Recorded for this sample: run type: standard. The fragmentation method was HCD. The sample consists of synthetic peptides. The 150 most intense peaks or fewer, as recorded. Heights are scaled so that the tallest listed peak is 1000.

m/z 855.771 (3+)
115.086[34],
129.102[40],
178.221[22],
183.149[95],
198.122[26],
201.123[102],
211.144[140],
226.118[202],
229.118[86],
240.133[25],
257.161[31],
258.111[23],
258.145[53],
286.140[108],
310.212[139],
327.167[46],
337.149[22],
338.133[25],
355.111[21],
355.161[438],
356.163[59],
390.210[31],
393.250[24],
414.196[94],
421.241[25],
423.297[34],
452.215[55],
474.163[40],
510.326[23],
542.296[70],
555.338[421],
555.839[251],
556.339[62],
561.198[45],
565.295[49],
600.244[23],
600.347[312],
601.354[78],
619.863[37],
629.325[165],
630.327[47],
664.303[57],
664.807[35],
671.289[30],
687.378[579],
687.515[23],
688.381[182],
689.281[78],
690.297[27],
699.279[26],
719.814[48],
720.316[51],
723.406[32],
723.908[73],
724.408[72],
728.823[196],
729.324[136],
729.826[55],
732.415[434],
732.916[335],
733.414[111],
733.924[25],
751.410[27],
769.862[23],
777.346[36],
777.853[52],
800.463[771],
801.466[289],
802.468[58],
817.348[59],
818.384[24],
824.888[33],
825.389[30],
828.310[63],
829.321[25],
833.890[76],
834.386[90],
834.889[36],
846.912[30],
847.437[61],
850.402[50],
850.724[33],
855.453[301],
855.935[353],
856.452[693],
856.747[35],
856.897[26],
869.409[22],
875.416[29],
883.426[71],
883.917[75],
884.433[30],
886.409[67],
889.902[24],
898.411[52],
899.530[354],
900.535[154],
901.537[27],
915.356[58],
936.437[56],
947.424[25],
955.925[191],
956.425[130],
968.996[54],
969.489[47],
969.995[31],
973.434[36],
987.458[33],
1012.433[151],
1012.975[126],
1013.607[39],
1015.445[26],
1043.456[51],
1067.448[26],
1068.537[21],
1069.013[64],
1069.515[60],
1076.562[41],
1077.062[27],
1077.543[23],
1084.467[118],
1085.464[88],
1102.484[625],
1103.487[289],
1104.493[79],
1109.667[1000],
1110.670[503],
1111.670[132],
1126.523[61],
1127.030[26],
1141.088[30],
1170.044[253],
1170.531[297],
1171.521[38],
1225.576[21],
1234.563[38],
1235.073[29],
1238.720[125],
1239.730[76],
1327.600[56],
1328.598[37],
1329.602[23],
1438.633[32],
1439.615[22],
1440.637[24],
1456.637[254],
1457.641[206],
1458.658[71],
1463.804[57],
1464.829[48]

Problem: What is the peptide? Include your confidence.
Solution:
* DGIQKSPC(cam)SEPQEPLVISPINTR	99%

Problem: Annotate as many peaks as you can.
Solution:
183.149,int PL-CO
198.122,int PQ-CO
201.123,int IS
211.144,int PL
226.118,int PQ
257.161,int QK
258.145,a3
286.140,b3
310.212,int PLV
337.149,int EPQ-H2O
355.161,int EPQ
356.163,int EPQ isotope
390.210,y3
414.196,b4
423.297,int PLVI
452.215,int PQEP
474.163,int PC(cam)SE
510.326,int PLVIS
542.296,b5
555.338,y10 2+
555.839,y10 2+ isotope
556.339,y10 2+ 2nd isotope
565.295,int PQEPL
600.347,y5
601.354,y5 isotope
619.863,y11 2+
629.325,b6
630.327,b6 isotope
664.303,b12 2+
664.807,b12 2+ isotope
687.378,y6
688.381,y6 isotope
699.279,int PC(cam)SEPQ
719.814,b13-H2O 2+
720.316,b13-NH3 2+
723.406,y13-H2O 2+
723.908,y13-NH3 2+
724.408,y13-NH3 2+ isotope
728.823,b13 2+
729.324,b13 2+ isotope
729.826,b13 2+ 2nd isotope
732.415,y13 2+
732.916,y13 2+ isotope
733.414,y13 2+ 2nd isotope
777.346,b14 2+
777.853,b14 2+ isotope
800.463,y7
801.466,y7 isotope
802.468,y7 2nd isotope
824.888,b15-H2O 2+
825.389,b15-H2O 2+ isotope
833.890,b15 2+
834.386,b15 2+ isotope
834.889,b15 2+ 2nd isotope
883.426,b16 2+
886.409,b8
899.530,y8
900.535,y8 isotope
901.537,y8 2nd isotope
968.996,y17 2+
969.489,y17 2+ isotope
969.995,y17 2+ 2nd isotope
973.434,b9
1076.562,y19 2+
1077.062,y19 2+ isotope
1084.467,b10-H2O
1085.464,b10-H2O isotope
1102.484,b10
1103.487,b10 isotope
1104.493,b10 2nd isotope
1109.667,y10
1110.670,y10 isotope
1111.670,y10 2nd isotope
1238.720,y11
1239.730,y11 isotope
1327.600,b12
1328.598,b12 isotope
1329.602,b12 2nd isotope
1438.633,b13-H2O
1439.615,b13-NH3
1456.637,b13
1457.641,b13 isotope